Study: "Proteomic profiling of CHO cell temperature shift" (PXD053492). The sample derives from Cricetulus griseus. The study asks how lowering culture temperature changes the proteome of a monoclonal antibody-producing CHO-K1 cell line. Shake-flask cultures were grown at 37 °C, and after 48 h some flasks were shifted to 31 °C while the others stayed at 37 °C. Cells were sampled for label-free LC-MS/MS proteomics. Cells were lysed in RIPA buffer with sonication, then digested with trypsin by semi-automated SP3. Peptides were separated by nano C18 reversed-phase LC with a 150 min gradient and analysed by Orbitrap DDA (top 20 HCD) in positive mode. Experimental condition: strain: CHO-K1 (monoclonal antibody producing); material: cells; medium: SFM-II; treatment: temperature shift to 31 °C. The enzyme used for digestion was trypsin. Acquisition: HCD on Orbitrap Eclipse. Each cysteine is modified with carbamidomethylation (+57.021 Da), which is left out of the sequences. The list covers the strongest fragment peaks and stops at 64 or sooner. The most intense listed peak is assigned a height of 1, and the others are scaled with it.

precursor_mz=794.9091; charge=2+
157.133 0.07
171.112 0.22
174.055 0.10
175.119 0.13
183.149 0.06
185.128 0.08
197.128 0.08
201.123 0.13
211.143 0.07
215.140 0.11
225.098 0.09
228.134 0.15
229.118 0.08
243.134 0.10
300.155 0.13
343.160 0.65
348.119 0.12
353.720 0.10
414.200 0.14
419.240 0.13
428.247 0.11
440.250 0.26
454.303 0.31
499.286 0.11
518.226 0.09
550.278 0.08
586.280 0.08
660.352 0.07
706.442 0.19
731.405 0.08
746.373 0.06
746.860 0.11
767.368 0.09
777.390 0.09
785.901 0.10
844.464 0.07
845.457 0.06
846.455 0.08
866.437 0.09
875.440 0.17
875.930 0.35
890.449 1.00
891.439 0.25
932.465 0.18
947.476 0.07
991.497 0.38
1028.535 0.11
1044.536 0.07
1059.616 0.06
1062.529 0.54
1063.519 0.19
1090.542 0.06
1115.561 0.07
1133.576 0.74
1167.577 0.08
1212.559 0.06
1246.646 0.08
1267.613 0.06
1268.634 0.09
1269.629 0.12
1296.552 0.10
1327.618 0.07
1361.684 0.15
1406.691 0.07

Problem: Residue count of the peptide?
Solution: Peptide length = 15 residues.

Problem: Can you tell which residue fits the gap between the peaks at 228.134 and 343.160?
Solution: The residue matching the gap of 115.026 is aspartate (D), residue mass 115.027.

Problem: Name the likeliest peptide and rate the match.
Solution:
* LNDIAATPTAAMPFR [firm]

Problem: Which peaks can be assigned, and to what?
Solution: internal IA-CO = 157.133, y1 = 175.119, internal IA = 185.128, internal DI-CO = 201.123, b2 = 228.134, internal DI = 229.118, internal DIA = 300.155, b3 = 343.160, internal NDIA = 414.200, y3 = 419.240, y4 = 550.278, precursor-H2O 2+ = 785.901, y8 = 890.449, y9 = 991.497, y10-H2O = 1044.536, y10 = 1062.529, y11-H2O = 1115.561, y11 = 1133.576, y12 = 1246.646, b13 = 1267.613, y13 = 1361.684

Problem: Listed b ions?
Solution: b2, b3 and b13.

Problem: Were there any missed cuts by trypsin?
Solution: Zero missed sites.

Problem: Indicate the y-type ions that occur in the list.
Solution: y1, y3, y4, y8, y9, y10, y11, y12 and y13.

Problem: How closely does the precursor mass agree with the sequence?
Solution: A theoretical m/z of 794.9112 puts the error at -2.7 ppm.